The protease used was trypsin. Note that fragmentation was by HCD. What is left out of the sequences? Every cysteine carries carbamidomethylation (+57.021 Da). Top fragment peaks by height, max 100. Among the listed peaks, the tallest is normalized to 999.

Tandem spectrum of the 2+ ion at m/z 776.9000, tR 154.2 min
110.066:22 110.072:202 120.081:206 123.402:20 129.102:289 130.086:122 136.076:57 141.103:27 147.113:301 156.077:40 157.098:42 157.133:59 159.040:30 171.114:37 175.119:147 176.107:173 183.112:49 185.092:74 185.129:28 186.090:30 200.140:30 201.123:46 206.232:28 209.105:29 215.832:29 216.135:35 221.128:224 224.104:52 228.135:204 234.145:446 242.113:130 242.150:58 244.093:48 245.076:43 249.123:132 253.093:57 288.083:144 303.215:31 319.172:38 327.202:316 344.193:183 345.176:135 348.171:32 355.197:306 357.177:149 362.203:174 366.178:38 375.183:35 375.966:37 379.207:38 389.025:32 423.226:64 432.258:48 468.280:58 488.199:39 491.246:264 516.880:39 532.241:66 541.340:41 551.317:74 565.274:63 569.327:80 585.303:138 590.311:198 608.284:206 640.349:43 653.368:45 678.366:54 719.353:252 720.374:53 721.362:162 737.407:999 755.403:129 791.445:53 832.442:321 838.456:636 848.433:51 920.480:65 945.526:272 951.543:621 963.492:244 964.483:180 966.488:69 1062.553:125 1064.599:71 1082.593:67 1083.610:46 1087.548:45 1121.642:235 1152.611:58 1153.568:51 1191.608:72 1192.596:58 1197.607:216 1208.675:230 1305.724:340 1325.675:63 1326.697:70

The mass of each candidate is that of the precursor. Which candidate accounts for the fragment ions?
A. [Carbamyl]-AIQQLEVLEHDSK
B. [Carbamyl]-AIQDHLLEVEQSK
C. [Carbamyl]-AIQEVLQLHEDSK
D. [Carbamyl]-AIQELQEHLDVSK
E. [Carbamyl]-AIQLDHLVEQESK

Choice B, [Carbamyl]-AIQDHLLEVEQSK. Number of matched b and y ions: 5 for A, 17 for B, 5 for C, 5 for D and 10 for E.

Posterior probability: 99%
Assignments: 110.072 H immonium | 129.102 y1-H2O | 130.086 y1-NH3 | 147.113 y1 | 200.140 a2 | 216.135 y2-H2O | 228.135 b2 | 234.145 y2 | 344.193 y3-H2O | 345.176 y3-NH3 | 357.177 internal-IQD | 362.203 y3 | 366.178 internal-DHL | 491.246 y4 | 590.311 y5 | 608.284 b5 | 719.353 y6 | 721.362 b6 | 832.442 y7 | 945.526 y8 | 963.492 b8 | 1062.553 b9 | 1082.593 y9 | 1191.608 b10 | 1197.607 y10 | 1325.675 y11
Further peaks fit a co-eluting peptide: FTPSGILTPHALGSR, 2+, precursor 777.42. Ions: 175.119 y1 | 249.123 b2 | 319.172 y3 | 432.258 y4 | 640.349 y6 | 737.407 y7 | 838.456 y8 | 951.543 y9 | 1121.642 y11 | 1208.675 y12 | 1305.724 y13